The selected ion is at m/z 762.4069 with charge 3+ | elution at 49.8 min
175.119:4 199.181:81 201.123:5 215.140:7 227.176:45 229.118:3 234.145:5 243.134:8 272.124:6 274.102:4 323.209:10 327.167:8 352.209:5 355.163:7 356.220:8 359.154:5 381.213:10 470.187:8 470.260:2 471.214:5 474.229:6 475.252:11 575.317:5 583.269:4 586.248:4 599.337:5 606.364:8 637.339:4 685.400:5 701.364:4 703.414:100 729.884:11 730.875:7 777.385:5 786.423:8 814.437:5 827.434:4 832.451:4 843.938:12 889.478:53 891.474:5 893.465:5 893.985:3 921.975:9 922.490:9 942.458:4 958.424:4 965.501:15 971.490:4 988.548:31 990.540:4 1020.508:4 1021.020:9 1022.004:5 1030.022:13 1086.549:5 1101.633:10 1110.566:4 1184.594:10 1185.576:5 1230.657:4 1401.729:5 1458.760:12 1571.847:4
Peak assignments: 199.181 a2; 201.123 int. DL-CO; 215.140 int. LE-CO; 227.176 b2; 229.118 int. DL; 234.145 y2; 243.134 int. LE; 272.124 int. GVD; 274.102 int. ESG; 323.209 int. PPK; 352.209 y6++; 356.220 b3; 359.154 int. SGVD; 381.213 y3; 599.337 b6; 606.364 y5; 685.400 y6-H2O; 701.364 y13++; 703.414 y6; 729.884 y14++; 786.423 y15++; 814.437 y7-H2O; 832.451 y7; 843.938 y16++; 889.478 y8; 893.465 y17++; 921.975 y18++; 965.501 y19++; 988.548 y9; 1021.020 y20-H2O++; 1030.022 y20++; 1086.549 y21++; 1101.633 y10; 1184.594 b12; 1230.657 y11; 1401.729 y13; 1458.760 y14; 1571.847 y15
Assignment: LLESGVDLGGNELVGEPPKFSK (99%)
Mods: none | Elemental formula: C102H165N25O34 | Mass error: +1.7 ppm | Share of listed intensity explained: 80% | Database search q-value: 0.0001 | Order not fixed by the main ion series: G10-N11, P18-K19, S21-K22

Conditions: The digest was prepared with trypsin.